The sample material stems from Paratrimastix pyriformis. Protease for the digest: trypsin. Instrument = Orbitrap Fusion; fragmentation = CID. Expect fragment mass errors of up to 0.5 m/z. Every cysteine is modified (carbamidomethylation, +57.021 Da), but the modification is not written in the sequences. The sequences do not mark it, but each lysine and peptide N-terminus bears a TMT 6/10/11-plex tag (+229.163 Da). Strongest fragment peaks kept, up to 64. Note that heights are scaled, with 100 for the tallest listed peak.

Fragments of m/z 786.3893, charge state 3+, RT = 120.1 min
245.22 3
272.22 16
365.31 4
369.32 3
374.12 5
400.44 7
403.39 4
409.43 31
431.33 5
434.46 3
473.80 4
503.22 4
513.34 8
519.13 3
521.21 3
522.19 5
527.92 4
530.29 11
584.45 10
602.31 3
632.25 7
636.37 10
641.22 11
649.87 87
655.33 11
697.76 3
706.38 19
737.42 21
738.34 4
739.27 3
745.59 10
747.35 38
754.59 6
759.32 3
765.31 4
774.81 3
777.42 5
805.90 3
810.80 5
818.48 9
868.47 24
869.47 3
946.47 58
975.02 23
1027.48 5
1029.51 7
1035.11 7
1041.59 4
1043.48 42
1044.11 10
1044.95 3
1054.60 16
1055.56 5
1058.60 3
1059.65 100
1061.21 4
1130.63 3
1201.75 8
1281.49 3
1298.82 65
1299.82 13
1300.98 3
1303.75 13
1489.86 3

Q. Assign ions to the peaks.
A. y2 at 272.22; y3 at 409.43; y4 at 522.19; y5 at 636.37; y6 at 737.42; y6++ at 369.32; y7 at 868.47; y8 at 1054.60; y8++ at 527.92; y9 at 1201.75; y10 at 1298.82; y10++ at 649.87; y11++ at 706.38; y13++ at 805.90; b3 at 503.22; b4 at 632.25; b5 at 747.35; b6 at 818.48; b7 at 946.47; b8 at 1059.65; b8++ at 530.29; b10 at 1303.75; b11 at 1489.86; b11++ at 745.59; b15++ at 975.02; b16++ at 1043.48; b8-H2O at 1041.59; y10-H2O++ or y10-NH3++ at 641.22; y6 iso1 at 738.34; y7 iso1 at 869.47; y8 iso1 at 1055.56; y10 iso1 at 1299.82

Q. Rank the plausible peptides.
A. DGTEDAQLPFWMTNIHPR
Confidence: 99%
Alternatives: -

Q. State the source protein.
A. Uncharacterized protein (PAPYR_1425, A0ABQ8USX0), residues 200 to 217.